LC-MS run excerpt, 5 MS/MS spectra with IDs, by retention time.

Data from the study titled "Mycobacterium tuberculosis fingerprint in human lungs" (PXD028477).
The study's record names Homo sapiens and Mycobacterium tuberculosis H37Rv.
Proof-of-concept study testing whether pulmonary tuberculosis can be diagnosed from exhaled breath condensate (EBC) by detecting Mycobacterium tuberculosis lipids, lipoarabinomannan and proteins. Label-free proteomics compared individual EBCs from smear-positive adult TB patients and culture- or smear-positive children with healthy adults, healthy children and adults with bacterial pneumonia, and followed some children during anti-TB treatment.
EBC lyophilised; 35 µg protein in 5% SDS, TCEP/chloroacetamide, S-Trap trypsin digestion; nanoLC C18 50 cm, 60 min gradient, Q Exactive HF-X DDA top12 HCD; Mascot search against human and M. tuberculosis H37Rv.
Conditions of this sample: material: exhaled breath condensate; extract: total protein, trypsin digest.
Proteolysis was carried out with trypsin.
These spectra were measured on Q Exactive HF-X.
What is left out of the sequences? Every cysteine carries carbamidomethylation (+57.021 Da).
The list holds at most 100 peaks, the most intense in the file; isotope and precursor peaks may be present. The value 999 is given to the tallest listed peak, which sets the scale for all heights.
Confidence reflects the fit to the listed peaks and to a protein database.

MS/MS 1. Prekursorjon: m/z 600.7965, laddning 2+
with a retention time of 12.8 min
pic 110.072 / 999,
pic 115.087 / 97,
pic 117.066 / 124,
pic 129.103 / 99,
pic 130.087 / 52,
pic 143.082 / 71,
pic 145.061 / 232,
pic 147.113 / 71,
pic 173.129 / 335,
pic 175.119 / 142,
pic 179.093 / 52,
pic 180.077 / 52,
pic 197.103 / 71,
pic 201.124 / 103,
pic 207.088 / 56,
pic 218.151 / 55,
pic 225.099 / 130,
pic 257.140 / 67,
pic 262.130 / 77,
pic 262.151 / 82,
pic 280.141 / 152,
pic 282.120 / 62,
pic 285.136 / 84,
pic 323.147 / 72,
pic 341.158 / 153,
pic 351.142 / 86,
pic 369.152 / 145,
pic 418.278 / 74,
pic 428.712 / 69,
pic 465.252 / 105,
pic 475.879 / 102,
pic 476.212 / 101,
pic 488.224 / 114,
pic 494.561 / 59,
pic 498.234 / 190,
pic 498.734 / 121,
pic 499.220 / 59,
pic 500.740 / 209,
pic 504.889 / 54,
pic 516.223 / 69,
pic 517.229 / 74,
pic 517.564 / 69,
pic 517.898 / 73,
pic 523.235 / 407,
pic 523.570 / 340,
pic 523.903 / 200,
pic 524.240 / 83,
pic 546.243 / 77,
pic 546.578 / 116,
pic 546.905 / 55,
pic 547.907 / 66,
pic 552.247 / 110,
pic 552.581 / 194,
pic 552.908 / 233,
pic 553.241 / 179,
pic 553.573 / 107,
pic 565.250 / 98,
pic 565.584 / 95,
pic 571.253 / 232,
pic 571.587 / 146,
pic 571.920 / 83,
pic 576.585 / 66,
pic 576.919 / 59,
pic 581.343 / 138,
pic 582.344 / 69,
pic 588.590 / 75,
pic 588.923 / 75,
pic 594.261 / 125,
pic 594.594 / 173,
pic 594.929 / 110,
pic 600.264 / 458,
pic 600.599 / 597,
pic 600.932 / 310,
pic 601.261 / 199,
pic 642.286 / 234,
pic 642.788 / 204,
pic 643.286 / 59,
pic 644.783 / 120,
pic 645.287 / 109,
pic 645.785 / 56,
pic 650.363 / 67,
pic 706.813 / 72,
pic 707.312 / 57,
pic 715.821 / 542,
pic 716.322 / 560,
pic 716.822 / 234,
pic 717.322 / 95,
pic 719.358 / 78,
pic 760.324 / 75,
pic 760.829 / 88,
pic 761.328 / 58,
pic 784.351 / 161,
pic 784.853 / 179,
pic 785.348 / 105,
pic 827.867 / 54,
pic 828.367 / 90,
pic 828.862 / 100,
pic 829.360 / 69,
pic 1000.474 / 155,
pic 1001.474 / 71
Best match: TVSGHVDDATAK [99%]
PTMs: none | Error: +0.2 ppm | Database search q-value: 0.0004
Annotated peaks: 110.072 [imm H] | 129.103 [y1-H2O] | 130.087 [y1-NH3] | 147.113 [y1] | 173.129 [a2] | 201.124 [b2] | 218.151 [y2] | 428.712 [y8++] | 500.740 [y10++] | 719.358 [y7] | 1000.474 [y10] | 1001.474 [y10 isotope]

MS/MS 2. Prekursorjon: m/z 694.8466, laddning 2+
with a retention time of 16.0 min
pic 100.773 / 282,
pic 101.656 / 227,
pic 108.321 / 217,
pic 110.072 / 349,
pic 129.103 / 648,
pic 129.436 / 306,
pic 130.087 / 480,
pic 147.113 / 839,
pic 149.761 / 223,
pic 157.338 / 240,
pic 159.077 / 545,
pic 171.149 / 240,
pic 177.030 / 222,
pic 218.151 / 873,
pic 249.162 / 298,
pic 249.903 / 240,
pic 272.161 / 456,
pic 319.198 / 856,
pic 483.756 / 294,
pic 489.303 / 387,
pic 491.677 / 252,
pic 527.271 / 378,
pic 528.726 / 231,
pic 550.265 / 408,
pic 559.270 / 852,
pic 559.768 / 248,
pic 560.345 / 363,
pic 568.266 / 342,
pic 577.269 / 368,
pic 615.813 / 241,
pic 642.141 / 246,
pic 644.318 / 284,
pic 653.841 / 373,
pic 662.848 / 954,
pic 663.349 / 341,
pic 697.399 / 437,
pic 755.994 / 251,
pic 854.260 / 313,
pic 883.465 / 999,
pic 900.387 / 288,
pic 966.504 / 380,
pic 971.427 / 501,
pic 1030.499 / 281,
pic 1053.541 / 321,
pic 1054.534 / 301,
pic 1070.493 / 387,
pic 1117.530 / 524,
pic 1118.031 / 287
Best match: TGLSM(+15.99)GEHAAVTAK [99%]
PTMs: oxidation on M5 | Error: +1.5 ppm | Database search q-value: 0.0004
Annotated peaks: 110.072 [imm H] | 129.103 [y1-H2O] | 130.087 [y1-NH3] | 147.113 [y1] | 159.077 [b2] | 218.151 [y2] | 272.161 [b3] | 319.198 [y3] | 489.303 [y5] | 527.271 [y11-CH4SO++] | 550.265 [y11-H2O++] | 559.270 [y11++] | 559.768 [y11++ isotope] | 560.345 [y6] | 577.269 [b12-H2O++] | 615.813 [y12++] | 644.318 [y13++] | 662.848 [precursor-CH4SO++] | 663.349 [precursor-CH4SO++ isotope] | 697.399 [y7] | 883.465 [y9] | 900.387 [b9] | 966.504 [y10-CH4SO] | 971.427 [b10] | 1030.499 [y10] | 1053.541 [y11-CH4SO] | 1070.493 [b11] | 1117.530 [y11]

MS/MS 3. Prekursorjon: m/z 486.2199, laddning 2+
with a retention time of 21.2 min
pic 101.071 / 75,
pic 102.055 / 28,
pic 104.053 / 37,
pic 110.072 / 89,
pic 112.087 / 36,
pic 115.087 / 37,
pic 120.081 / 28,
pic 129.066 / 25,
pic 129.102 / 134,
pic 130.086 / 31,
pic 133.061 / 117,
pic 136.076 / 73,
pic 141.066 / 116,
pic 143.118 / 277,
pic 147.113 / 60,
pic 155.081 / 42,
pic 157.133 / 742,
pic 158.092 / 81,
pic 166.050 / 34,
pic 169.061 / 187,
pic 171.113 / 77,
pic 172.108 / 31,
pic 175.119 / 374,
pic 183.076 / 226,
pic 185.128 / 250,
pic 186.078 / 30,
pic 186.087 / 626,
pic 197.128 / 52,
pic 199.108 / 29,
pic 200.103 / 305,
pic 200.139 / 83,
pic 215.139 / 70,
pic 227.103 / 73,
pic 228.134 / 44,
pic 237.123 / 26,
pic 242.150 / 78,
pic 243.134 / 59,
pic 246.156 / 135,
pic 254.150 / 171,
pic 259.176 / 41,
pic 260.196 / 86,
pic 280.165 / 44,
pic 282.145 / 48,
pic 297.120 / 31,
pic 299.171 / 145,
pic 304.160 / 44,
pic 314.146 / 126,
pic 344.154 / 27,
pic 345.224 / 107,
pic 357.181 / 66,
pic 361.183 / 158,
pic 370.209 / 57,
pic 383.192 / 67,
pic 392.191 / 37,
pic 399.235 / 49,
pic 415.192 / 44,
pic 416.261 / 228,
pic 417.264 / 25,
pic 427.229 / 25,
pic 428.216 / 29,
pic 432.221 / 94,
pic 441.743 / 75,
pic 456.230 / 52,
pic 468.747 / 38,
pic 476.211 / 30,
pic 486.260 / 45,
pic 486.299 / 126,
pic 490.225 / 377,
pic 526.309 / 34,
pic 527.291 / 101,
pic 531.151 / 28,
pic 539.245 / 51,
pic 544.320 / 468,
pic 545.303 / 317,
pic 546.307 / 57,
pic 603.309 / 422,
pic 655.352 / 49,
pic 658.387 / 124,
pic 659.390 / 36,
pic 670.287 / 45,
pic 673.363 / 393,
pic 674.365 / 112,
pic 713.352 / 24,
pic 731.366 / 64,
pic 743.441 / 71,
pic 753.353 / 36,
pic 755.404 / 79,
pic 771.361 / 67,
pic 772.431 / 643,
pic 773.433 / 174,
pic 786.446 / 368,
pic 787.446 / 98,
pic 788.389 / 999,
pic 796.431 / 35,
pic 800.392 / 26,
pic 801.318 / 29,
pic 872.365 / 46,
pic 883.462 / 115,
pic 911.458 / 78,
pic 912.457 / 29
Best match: VAMMYNDK [90%]
PTMs: none | Error: +0.0 ppm | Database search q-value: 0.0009
Annotated peaks: 104.053 [imm M] | 129.102 [y1-H2O] | 130.086 [y1-NH3] | 136.076 [imm Y] | 143.118 [a2] | 147.113 [y1] | 171.113 [b2] | 539.245 [y4] | 670.287 [y5] | 872.365 [y7]
Probably mixed in: ALGQIEADR (2+, m/z 486.76): 175.119 [y1] | 185.128 [b2] | 242.150 [b3] | 361.183 [y3] | 370.209 [b4] | 490.225 [y4] | 603.309 [y5] | 731.366 [y6] | 788.389 [y7]

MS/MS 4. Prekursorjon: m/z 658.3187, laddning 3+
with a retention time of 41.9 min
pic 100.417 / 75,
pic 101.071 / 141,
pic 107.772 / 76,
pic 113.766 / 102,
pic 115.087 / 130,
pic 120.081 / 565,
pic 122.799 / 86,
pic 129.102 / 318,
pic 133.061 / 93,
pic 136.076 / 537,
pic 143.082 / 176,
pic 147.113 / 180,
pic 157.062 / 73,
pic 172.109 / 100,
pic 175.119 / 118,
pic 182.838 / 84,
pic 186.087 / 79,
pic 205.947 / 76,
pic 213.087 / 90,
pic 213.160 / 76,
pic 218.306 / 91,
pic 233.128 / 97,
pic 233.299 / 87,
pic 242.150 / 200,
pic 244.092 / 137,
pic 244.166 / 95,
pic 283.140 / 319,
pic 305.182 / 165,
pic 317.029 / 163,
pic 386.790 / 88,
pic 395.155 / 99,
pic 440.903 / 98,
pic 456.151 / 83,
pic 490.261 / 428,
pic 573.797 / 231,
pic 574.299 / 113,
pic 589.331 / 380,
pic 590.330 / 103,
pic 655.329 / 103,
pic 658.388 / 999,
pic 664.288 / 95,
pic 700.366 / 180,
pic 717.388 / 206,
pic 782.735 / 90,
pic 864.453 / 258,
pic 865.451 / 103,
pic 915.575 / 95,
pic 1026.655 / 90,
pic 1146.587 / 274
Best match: AAVDSGYYPGQFQVGQTGK [99%]
PTMs: none | Error: +0.8 ppm | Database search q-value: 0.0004
Annotated peaks: 101.071 [imm Q] | 115.087 [a2] | 120.081 [imm F] | 129.102 [y1-H2O] | 136.076 [imm Y] | 143.082 [b2] | 147.113 [y1] | 186.087 [internal GQ] | 242.150 [b3] | 283.140 [internal PGQ] | 305.182 [y3] | 490.261 [y5] | 573.797 [y11++] | 574.299 [y11++ isotope] | 589.331 [y6] | 590.330 [y6 isotope] | 655.329 [y12++] | 664.288 [b7] | 700.366 [y7-NH3] | 717.388 [y7] | 864.453 [y8] | 865.451 [y8 isotope] | 1146.587 [y11]

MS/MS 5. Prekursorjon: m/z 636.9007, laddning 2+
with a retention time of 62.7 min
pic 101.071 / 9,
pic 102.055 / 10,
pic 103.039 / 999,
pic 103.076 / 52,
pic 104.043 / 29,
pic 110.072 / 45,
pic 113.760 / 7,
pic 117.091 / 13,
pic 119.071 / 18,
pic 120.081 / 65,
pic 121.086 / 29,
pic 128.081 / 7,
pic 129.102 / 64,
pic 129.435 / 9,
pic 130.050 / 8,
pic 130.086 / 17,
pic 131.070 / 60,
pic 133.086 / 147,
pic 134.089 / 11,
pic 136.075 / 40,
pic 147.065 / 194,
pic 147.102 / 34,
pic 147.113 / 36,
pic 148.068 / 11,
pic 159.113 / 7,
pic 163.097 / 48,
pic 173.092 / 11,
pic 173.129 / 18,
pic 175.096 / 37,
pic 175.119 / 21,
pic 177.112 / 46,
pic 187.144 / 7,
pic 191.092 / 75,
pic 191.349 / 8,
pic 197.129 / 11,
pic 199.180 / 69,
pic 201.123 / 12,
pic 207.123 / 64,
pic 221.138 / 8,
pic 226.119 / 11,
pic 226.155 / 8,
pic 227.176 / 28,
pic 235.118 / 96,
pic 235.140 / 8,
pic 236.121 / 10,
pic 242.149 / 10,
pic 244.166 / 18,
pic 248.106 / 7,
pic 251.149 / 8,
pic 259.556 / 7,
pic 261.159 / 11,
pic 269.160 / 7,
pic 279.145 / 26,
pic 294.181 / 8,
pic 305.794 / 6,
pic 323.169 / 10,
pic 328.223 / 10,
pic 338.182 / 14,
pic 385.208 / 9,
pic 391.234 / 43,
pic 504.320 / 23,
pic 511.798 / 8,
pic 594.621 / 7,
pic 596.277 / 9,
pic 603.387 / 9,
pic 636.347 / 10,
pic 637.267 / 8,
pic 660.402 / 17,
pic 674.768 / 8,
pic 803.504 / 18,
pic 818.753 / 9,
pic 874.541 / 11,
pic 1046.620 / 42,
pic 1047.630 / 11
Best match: IITAATVVLPFK [90%]
PTMs: none | Error: +1.2 ppm | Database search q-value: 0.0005
Annotated peaks: 120.081 [imm F] | 129.102 [y1-H2O] | 130.086 [y1-NH3] | 147.113 [y1] | 199.180 [a2] | 227.176 [b2] | 294.181 [y2] | 328.223 [b3] | 391.234 [y3] | 504.320 [y4] | 603.387 [y5] | 803.504 [y7] | 874.541 [y8] | 1046.620 [y10] | 1047.630 [y10 isotope]